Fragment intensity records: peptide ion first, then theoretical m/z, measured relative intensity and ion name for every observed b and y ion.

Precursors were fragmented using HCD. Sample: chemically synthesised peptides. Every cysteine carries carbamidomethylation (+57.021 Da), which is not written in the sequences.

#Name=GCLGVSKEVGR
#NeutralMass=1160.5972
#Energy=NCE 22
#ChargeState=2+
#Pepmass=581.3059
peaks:
1) peak 218.059 440 b2
2) peak 232.140 90 y2
3) peak 331.143 200 b3
4) peak 331.209 210 y3
5) peak 388.165 230 b4
6) peak 416.238 400 y8++
7) peak 460.251 230 y4
8) peak 472.780 690 y9++
9) peak 487.233 190 b5
10) peak 552.795 210 y10++
11) peak 574.265 180 b6
12) peak 588.346 210 y5
13) peak 675.378 1000 y6
14) peak 774.447 220 y7
15) peak 831.468 810 y8
16) peak 930.471 60 b9
17) peak 944.552 420 y9

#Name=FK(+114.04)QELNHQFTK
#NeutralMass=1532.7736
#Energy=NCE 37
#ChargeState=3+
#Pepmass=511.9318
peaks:
1) peak 147.113 1000 y1
2) peak 248.160 680 y2
3) peak 324.161 50 b4++
4) peak 330.677 210 y5++
5) peak 387.698 130 y6++
6) peak 390.214 240 b2
7) peak 395.229 520 y3
8) peak 444.240 130 y7++
9) peak 506.254 560 b7++
10) peak 508.762 90 y8++
11) peak 518.272 230 b3
12) peak 523.287 520 y4
13) peak 570.283 170 b8++
14) peak 572.791 180 y9++
15) peak 647.315 170 b4
16) peak 660.346 560 y5
17) peak 693.860 70 y10++
18) peak 760.399 100 b5
19) peak 774.389 460 y6
20) peak 874.442 70 b6
21) peak 887.473 350 y7
22) peak 1011.501 60 b7
23) peak 1016.516 340 y8
24) peak 1144.575 120 y9

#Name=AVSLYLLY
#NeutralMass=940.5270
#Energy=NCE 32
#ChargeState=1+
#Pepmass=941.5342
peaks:
1) peak 171.113 293 b2
2) peak 182.081 86 y1
3) peak 258.145 1000 b3
4) peak 295.165 621 y2
5) peak 371.229 931 b4
6) peak 534.292 741 b5
7) peak 647.376 414 b6

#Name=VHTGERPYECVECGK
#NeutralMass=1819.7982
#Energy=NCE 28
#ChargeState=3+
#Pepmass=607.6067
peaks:
1) peak 147.113 31 y1
2) peak 204.134 41 y2
3) peak 237.135 347 b2
4) peak 338.182 41 b3
5) peak 364.165 71 y3
6) peak 493.208 31 y4
7) peak 592.276 20 y5
8) peak 615.272 20 b10++
9) peak 649.287 10 y10++
10) peak 729.328 20 b12++
11) peak 742.319 194 y12++
12) peak 752.307 20 y6
13) peak 792.843 1000 y13++
14) peak 861.372 20 y14++
15) peak 1141.465 10 y9

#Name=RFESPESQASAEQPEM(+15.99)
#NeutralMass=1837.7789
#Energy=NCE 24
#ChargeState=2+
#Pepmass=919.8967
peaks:
1) peak 166.053 40 y1
2) peak 295.096 20 y2
3) peak 392.149 1000 y3
4) peak 433.219 30 b3
5) peak 520.207 80 y4
6) peak 520.251 30 b4
7) peak 649.250 30 y5
8) peak 660.297 20 b12++
9) peak 720.287 40 y6
10) peak 724.326 30 b13++
11) peak 746.347 40 b6
12) peak 772.852 20 b14++
13) peak 807.319 60 y7
14) peak 833.379 20 b7
15) peak 837.374 40 b15++
16) peak 878.356 40 y8
17) peak 961.437 90 b8
18) peak 1032.474 110 b9
19) peak 1093.447 20 y10
20) peak 1119.506 70 b10
21) peak 1190.544 90 b11
22) peak 1319.586 220 b12
23) peak 1406.574 10 y13
24) peak 1447.645 640 b13
25) peak 1673.740 10 b15

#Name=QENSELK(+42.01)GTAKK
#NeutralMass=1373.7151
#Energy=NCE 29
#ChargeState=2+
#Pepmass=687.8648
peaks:
1) peak 147.113 330 y1
2) peak 258.108 440 b2
3) peak 275.208 280 y2
4) peak 346.245 260 y3
5) peak 372.151 90 b3
6) peak 394.255 30 y7++
7) peak 447.293 90 y4
8) peak 458.777 30 y8++
9) peak 459.183 30 b4
10) peak 502.293 270 y9++
11) peak 504.314 960 y5
12) peak 559.314 450 y10++
13) peak 588.226 40 b5
14) peak 614.812 240 b11++
15) peak 623.836 200 y11++
16) peak 674.420 780 y6
17) peak 701.310 40 b6
18) peak 787.504 800 y7
19) peak 871.416 30 b7
20) peak 916.546 440 y8
21) peak 1003.578 520 y9
22) peak 1117.621 1000 y10
23) peak 1246.664 130 y11

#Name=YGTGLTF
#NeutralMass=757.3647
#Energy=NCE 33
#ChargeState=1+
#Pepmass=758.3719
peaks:
1) peak 166.086 190 y1
2) peak 221.092 350 b2
3) peak 267.134 1000 y2
4) peak 322.140 260 b3
5) peak 379.161 470 b4
6) peak 492.245 320 b5
7) peak 538.287 50 y5
8) peak 593.293 160 b6